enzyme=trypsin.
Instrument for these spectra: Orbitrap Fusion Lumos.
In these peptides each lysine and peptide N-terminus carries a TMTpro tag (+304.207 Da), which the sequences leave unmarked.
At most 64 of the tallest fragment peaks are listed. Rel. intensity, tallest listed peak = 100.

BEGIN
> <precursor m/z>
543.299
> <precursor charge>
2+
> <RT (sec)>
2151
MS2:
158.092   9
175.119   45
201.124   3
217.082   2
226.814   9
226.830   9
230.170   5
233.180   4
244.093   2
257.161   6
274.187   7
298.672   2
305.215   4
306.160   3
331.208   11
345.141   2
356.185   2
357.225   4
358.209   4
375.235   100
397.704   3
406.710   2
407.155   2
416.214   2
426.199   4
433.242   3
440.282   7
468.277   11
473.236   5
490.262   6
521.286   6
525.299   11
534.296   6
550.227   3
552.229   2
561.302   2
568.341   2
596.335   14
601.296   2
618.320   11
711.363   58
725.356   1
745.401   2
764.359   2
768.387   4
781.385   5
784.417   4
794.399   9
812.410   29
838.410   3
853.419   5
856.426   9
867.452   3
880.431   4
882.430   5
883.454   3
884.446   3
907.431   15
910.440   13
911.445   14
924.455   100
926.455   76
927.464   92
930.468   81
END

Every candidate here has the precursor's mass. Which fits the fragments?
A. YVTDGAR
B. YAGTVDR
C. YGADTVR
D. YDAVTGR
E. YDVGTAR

Choose C, YGADTVR. The number of matched b and y ions is 3 for A, 5 for B, 11 for C, 3 for D and 3 for E.

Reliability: 0.99
Peak assignments: 375.235 y3, 711.363 b4, 175.119 y1, 812.410 b5, 596.335 b3, 468.277 b1, 525.299 b2, 618.320 y6, 158.092 y1-NH3, 794.399 b5-H2O, 274.187 y2, 440.282 a1, 257.161 y2-NH3, 534.296 precursor-H2O++, 490.262 y4, 473.236 y4-NH3, 305.215 intact tag, 784.417 a5, 358.209 y3-NH3, 357.225 y3-H2O, 601.296 y6-NH3, 345.141 int GADT, 244.093 int GAD, 568.341 a3, 561.302 y5